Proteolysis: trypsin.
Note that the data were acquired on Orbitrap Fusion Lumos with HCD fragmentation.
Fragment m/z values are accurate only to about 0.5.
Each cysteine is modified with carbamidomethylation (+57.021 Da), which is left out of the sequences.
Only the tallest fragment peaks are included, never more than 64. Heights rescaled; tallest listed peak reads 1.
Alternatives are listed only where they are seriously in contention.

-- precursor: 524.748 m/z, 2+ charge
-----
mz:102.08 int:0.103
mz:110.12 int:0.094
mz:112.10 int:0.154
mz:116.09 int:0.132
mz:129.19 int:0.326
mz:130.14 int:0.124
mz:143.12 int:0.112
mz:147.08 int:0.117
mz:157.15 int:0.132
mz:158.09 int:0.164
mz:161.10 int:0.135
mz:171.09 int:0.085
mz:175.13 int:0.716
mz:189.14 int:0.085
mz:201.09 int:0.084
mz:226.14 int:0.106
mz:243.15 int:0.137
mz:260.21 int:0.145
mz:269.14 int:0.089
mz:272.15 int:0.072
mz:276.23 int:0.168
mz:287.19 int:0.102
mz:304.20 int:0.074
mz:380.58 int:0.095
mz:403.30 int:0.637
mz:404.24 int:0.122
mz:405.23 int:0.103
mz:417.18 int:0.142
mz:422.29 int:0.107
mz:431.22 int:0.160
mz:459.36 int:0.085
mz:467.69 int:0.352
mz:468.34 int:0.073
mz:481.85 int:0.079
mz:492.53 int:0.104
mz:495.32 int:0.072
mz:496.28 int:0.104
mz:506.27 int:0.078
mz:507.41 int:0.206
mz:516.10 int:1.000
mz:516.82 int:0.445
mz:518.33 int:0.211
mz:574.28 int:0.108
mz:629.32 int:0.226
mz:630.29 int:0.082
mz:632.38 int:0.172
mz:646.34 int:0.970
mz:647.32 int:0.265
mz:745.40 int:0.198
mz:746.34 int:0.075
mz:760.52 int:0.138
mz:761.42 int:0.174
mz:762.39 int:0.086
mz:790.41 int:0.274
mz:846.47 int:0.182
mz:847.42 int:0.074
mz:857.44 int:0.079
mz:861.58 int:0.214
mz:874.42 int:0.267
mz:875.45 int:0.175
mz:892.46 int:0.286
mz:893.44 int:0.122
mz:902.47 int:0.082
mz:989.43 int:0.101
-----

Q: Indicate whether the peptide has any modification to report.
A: Negative.

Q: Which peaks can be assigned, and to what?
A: 129.19: a1+, 157.15: y1-H2O+, 175.13: y1+, 260.21: a2+, 287.19: y2-NH3+, 304.20: y2+, 403.30: y3+, 404.24: y3+ M+1, 417.18: b3+, 516.10: precursor-H2O++, 518.33: y4+, 629.32: b6-NH3+, 630.29: b6-NH3+ M+1, 632.38: y6+, 646.34: b6+, 647.32: b6+ M+1, 745.40: b7+, 746.34: b7+ M+1, 761.42: y7+, 762.39: y7+ M+1, 846.47: a8+, 857.44: b8-NH3+, 874.42: b8+, 892.46: y8+, 893.44: y8+ M+1

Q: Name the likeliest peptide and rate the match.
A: RMEGGDVER (0.99)

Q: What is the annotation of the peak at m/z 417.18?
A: The ion b3+ accounts for m/z 417.18: the first 3 residues (RME), charge 1+.

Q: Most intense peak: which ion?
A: The annotation at m/z 516.10 is precursor-H2O++, which stands for the whole peptide after loss of water.